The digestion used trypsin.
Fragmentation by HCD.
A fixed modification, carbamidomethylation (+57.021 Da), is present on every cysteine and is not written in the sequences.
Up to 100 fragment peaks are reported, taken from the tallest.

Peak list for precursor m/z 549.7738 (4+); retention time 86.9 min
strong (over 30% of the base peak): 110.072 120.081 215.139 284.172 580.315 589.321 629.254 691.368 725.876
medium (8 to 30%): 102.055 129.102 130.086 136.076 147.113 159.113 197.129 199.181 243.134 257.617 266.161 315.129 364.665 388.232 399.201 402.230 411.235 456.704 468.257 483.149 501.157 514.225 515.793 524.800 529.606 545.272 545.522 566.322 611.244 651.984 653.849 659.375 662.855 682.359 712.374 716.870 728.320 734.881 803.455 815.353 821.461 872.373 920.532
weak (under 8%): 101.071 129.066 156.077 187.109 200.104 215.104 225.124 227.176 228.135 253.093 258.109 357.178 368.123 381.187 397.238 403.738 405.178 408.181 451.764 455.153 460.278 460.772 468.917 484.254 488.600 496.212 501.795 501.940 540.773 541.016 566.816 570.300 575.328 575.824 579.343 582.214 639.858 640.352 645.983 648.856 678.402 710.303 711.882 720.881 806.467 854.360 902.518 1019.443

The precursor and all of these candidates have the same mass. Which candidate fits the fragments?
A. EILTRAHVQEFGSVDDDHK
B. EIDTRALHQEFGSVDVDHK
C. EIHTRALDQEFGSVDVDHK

A. The number of matched b and y ions is 25 for A, 7 for B and 9 for C.

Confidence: very high
Fragment matches:
| m/z | ion |
|---|---|
| 147.113 | y1 |
| 284.172 | y2 |
| 399.201 | y3 |
| 200.104 | y3++ |
| 514.225 | y4 |
| 257.617 | y4++ |
| 629.254 | y5 |
| 315.129 | y5++ |
| 728.320 | y6 |
| 364.665 | y6++ |
| 815.353 | y7 |
| 408.181 | y7++ |
| 872.373 | y8 |
| 1019.443 | y9 |
| 651.984 | y17+++ |
| 243.134 | b2 |
| 821.461 | b7 |
| 411.235 | b7++ |
| 920.532 | b8 |
| 460.772 | b8++ |
| 524.800 | b9++ |
| 589.321 | b10++ |
| 662.855 | b11++ |
| 691.368 | b12++ |
| 734.881 | b13++ |
| 129.102 | y1-H2O |
| 130.086 | y1-NH3 |
| 266.161 | y2-H2O |
| 381.187 | y3-H2O |
| 496.212 | y4-H2O |
| 611.244 | y5-H2O |
| 854.360 | y8-H2O |
| 225.124 | b2-H2O |
| 803.455 | b7-H2O |
| 402.230 | b7-H2O++ |
| 902.518 | b8-H2O |
| 451.764 | b8-H2O++ |
| 515.793 | b9-H2O++ |
| 580.315 | b10-H2O++ |
| 653.849 | b11-H2O++ |
| 682.359 | b12-H2O++ |
| 725.876 | b13-H2O++ |
| 102.055 | a1 |
| 215.139 | a2 |
| 545.272 | parent-H2O++++ |
| 545.522 | parent-NH3++++ |
| 159.113 | internal SV-CO |
| 187.109 | internal SV |
| 199.181 | internal IL-CO |
| 215.104 | internal VD |
| 227.176 | internal IL |
| 228.135 | internal VQ |
| 253.093 | internal DH |
| 258.109 | internal QE |
| 357.178 | internal VQE |
| 368.123 | internal DDH |
| 405.178 | internal QEF |
| 483.149 | internal DDDH |
| 101.071 | imm(Q) |
| 110.072 | imm(H) |
| 120.081 | imm(F) |